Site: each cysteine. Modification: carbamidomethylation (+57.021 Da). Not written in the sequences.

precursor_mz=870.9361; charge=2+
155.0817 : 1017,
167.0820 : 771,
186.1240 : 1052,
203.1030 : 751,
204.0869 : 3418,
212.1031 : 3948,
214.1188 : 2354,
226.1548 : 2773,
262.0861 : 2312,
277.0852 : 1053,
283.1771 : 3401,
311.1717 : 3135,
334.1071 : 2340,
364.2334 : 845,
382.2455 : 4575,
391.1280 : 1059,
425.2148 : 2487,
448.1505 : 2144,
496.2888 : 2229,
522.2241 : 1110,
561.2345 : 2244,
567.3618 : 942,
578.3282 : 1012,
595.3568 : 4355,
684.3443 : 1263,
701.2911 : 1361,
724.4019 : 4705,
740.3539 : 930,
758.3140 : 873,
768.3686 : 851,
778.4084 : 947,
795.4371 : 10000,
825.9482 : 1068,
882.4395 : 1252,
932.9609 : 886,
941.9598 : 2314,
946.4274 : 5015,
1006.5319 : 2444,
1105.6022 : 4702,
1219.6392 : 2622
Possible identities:
  GPKVNVEAPNVNM[Oxidation]EGLG, 0.99
Chemical formula: C73H121N21O26S; Monoisotopic mass: 1739.8512 Da; Mass error: +3.7 ppm; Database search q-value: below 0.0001; Protein: AHNAK nucleoprotein (Ahnak, E9Q616); Position in protein: 662-678; Organism: Mus musculus; Neutral mass: 1739.858 Da
Peak identities: [(522.2241, "y5"), (946.4274, "y9"), (155.0817, "b2 +GP"), (283.1771, "b3 +K"), (382.2455, "b4 +V"), (496.2888, "b5 +N"), (595.3568, "b6 +V"), (724.4019, "b7 +E"), (795.4371, "b8 +A"), (1006.5319, "b10 +PN"), (1105.6022, "b11 +V"), (1219.6392, "b12 +N"), (364.2334, "b4-H2O"), (578.3282, "b6-NH3"), (778.4084, "b8-NH3"), (768.3686, "b15-NH3^2+"), (567.3618, "a6"), (186.1240, "int(VN-CO)"), (212.1031, "int(PN)"), (214.1188, "int(VN)"), (226.1548, "int(PK)"), (262.0861, "int(NM[Oxidation])"), (277.0852, "int(M[Oxidation]E)"), (311.1717, "int(PNV)"), (334.1071, "int(M[Oxidation]EG)"), (391.1280, "int(NM[Oxidation]E)"), (425.2148, "int(PNVN)"), (448.1505, "int(NM[Oxidation]EG)"), (701.2911, "int(PNVNM[Oxidation]E)")]

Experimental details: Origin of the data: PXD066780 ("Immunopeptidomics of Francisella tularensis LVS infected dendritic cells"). The study identifies MHC class II peptides from Francisella tularensis presented by mouse bone marrow-derived dendritic cells infected with the LVS strain or its dsbA deletion mutant, with lipopolysaccharide-stimulated uninfected cells as controls. It also compares the proteomes of in vitro cultured LVS and LVS dsbA mutant bacteria by label-free quantitation. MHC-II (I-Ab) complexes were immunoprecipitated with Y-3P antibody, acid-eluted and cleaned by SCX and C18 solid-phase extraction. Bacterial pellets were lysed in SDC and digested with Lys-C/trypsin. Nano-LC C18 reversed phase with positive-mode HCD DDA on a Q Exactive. The analysis was done without digesting the sample with a protease. The mass spectrometer used for acquisition was Q Exactive.